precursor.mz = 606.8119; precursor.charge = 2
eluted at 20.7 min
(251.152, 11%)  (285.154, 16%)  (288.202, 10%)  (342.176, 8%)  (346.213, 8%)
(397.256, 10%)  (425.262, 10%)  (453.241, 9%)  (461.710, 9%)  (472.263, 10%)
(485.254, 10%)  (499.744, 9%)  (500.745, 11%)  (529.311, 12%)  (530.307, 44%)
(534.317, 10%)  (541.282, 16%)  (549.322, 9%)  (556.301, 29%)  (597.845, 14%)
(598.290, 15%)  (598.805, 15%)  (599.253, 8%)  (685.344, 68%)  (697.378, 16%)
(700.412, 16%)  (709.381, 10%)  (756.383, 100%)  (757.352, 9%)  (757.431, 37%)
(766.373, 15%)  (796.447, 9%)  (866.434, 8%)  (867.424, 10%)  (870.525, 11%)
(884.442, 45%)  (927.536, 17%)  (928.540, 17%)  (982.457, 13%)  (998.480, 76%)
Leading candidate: TLNQAEMLHR (0.99)
PTMs: none; Error: +1.0 ppm; Bonds covered: 6 of 9; Measured neutral mass: 1211.609 Da; Order not fixed by the main ion series: T1-L2, L8-R10
Assigned peaks:
251.152 int. LH
425.262 y3
499.744 y8^2
556.301 y4
598.290 precursor-NH3^2
685.344 y5
756.383 y6
866.434 y7-H2O
867.424 y7-NH3
884.442 y7
998.480 y8

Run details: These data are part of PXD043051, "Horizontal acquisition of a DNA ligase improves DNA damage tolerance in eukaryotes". Derived from Adineta vaga. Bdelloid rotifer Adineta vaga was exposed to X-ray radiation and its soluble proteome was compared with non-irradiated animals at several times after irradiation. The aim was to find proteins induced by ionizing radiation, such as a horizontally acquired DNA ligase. The sample: material: whole animal soluble protein extract. Cleaved with trypsin. The instrument in this experiment was timsTOF Pro.